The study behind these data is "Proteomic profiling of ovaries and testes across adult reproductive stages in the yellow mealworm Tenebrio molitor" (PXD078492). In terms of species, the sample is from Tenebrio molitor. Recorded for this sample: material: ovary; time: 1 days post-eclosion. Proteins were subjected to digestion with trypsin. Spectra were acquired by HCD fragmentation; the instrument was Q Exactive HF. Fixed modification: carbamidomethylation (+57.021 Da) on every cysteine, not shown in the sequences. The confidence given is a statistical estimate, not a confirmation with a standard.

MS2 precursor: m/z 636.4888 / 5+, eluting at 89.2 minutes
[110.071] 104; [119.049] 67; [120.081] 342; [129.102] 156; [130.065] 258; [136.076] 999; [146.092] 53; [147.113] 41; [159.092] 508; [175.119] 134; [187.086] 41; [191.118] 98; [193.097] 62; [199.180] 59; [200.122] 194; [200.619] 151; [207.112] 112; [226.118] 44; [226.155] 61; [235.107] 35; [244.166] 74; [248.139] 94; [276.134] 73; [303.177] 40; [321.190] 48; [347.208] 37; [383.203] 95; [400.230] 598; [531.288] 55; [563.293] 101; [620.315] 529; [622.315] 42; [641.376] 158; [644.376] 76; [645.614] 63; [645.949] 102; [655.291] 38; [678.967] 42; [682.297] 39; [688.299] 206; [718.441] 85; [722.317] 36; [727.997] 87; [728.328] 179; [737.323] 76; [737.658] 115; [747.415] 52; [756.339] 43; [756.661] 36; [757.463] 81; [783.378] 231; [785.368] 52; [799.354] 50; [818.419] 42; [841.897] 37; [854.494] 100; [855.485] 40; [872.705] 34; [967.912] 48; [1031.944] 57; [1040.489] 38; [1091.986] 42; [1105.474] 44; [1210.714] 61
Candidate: no reliable match